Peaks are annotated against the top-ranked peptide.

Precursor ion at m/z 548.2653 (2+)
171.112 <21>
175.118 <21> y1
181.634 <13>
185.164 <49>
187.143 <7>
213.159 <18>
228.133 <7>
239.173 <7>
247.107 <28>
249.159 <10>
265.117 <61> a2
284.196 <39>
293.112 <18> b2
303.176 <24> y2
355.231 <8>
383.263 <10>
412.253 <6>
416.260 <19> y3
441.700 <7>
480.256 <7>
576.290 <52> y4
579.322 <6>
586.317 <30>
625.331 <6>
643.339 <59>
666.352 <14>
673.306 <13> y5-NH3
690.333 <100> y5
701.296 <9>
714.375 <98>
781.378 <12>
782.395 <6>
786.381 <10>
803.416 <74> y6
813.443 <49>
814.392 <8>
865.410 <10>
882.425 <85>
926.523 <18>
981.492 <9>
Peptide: EYLNC(+57.02)IQR
How sure: 0.99
Modifications: carbamidomethylation on C5; Calculated mass: 1094.5179 Da; Error: -1.7 ppm; Bonds covered: 6 of 7; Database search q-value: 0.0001; Stretches of unproven order: E1-Y2

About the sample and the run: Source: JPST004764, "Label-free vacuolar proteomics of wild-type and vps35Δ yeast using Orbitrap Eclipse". In terms of species, the sample is from Saccharomyces cerevisiae. Recorded for this sample: strain: BY4741; material: isolated vacuoles; genotype: vps35 deletion; time: stationary phase. Digestion protease: trypsin. Precursors were fragmented using HCD; instrument: Orbitrap Eclipse.